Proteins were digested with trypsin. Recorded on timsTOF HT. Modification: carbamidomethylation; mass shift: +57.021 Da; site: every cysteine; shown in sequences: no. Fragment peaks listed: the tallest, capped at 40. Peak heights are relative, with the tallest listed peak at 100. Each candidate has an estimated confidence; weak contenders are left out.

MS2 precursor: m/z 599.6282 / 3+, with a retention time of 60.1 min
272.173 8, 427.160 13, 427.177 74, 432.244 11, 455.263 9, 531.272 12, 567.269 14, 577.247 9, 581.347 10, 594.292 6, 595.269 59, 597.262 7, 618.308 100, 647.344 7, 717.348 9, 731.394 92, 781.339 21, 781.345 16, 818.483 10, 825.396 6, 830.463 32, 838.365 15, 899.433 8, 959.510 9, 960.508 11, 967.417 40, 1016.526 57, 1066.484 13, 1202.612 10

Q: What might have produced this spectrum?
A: HAAM(+15.99)PAWGEVIGEEGVK - confident

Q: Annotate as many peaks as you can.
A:
427.18	b4
432.24	y4
531.27	b6-CH4SO
567.27	a6
577.25	b6-H2O
595.27	b6
618.31	y6
717.35	b7-CH4SO
731.39	y7
781.35	b7
830.46	y8
838.37	b8
959.51	y9
967.42	b9
1016.53	y10
1066.48	b10
1202.61	y11

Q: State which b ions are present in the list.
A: b4, b6, b7, b8, b9 and b10.

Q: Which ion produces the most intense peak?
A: Assignment for m/z 618.308: y6, i.e. the last 6 residues (GEEGVK), charge 1+.

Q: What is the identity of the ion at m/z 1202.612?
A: The peak at m/z 1202.612 belongs to y11, i.e. the last 11 residues (WGEVIGEEGVK), charge 1+.

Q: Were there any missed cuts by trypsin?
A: No site was missed.